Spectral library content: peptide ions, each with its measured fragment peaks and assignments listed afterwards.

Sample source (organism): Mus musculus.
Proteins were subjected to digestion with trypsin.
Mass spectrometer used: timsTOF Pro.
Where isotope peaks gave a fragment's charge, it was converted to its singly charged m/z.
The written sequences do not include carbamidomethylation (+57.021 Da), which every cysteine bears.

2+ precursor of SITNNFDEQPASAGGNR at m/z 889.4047
199.066 2
216.097 3 internal TN
289.162 2 y2
389.141 3
403.184 3
474.242 8 y5
491.180 6
513.223 4 b5-NH3
530.255 9 b5
548.256 3
557.196 3
561.270 9 y6
562.278 9
592.235 9
611.035 3
633.307 5
649.318 2
677.320 3 b6
678.322 8
704.259 3
707.337 3
712.344 5 y8-NH3
721.276 6
729.360 100 y8
741.332 4
765.245 2
769.289 5
769.816 3
772.278 2
775.326 11 b7-NH3
781.343 4
792.337 4 b7
814.343 3
826.382 3
840.396 5 y9-NH3
849.322 6
855.137 3
857.415 15 y9
876.400 3
921.394 6 b8
928.426 5
943.940 3
954.482 3
968.464 3 y10-H2O
983.240 4
986.465 6 y10
1002.080 3
1014.414 3
1015.399 4
1031.436 3 b9-H2O
1033.423 3
1049.454 6 b9
1083.467 5 y11-H2O
1101.491 22 y11
1134.428 5
1200.526 3 b11-NH3
1213.494 4
1227.545 3
1248.548 3 y12
1249.564 6
1258.073 3
1577.681 11 y15
1759.786 15
1778.810 33
Confidence: confident, 99%